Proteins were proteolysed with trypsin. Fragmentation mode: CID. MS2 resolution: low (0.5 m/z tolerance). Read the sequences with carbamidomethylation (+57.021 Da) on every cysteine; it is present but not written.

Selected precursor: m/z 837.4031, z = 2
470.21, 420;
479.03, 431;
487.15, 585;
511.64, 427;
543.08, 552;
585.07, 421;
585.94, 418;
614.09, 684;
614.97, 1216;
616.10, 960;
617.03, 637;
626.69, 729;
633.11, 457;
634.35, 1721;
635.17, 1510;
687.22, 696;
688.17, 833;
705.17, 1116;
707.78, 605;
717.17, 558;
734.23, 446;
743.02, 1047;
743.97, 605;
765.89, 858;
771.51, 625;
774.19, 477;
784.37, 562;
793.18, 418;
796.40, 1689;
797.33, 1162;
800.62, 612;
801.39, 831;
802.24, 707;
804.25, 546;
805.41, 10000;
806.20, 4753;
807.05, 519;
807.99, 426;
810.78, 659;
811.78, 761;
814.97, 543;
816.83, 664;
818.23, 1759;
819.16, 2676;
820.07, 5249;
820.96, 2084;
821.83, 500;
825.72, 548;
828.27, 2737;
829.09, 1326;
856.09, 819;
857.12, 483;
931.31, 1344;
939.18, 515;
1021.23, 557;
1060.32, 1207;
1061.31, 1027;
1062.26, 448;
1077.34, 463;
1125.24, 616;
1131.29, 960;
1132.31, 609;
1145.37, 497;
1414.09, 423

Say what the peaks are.
y4	487.15
y5 +E	616.10
y6 +T	717.17
y7 +T	818.23
y8 +L	931.31
y9 +E	1060.32
y10 +A	1131.29
y13 2+ +M[+15.9949]DH	765.89
b4	543.08
b5 +A	614.09
b6 +E	743.02
b7 +L	856.09
b8-H2O	939.18
precursor-H2O 2+	828.27
b6 isotope	743.97
b7 isotope	857.12
y9 isotope	1061.31
y10 isotope	1132.31

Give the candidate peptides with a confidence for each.
[+42.0106]-TM[+15.9949]DHAELTTEQVLK [99%]

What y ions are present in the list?
y4, y5, y6, y7, y8, y9, y10 and y13.

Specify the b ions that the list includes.
b4, b5, b6 and b7.